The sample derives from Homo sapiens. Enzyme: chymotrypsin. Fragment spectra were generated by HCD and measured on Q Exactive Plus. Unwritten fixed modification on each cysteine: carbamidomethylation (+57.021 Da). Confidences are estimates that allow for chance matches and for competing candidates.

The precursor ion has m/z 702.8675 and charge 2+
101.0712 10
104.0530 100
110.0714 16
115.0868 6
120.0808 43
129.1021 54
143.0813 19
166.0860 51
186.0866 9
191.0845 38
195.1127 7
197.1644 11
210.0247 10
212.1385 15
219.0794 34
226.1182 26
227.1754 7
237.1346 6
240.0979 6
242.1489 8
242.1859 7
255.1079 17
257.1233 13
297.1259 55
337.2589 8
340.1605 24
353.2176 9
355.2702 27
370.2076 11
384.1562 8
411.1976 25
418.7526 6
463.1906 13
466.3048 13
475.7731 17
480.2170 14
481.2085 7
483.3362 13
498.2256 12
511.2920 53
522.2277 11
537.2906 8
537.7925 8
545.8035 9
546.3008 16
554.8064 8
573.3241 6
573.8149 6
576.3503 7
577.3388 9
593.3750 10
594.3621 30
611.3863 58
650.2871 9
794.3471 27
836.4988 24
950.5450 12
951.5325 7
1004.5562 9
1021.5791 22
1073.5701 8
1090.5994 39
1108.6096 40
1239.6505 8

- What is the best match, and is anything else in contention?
  KLIQQPQNASMF, probability 99%

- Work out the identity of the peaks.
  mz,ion
101.0712,immonium Q
104.0530,immonium M
120.0808,immonium F
166.0860,y1
186.0866,int. NA
191.0845,int. SM-CO
219.0794,int. SM
226.1182,int. QP
227.1754,int. LI
242.1489,int. IQ
242.1859,b2
257.1233,int. QQ
297.1259,y2
337.2589,b3-H2O
340.1605,int. PQN
355.2702,b3
370.2076,int. IQQ
384.1562,y3
411.1976,int. PQNA
418.7526,b7²⁺
466.3048,b4-NH3
475.7731,b8²⁺
511.2920,b9²⁺
545.8035,b10-H2O²⁺
546.3008,b10-NH3²⁺
554.8064,b10²⁺
593.3750,b5-H2O
594.3621,b5-NH3
611.3863,b5
794.3471,y7
836.4988,b7
950.5450,b8
1004.5562,b9-NH3
1021.5791,b9
1090.5994,b10-H2O
1108.6096,b10
1239.6505,b11

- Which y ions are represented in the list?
  y1, y2, y3 and y7.

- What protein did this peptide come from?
  4-aminobutyrate aminotransferase, mitochondrial (ABAT, P80404), residues 114 to 125.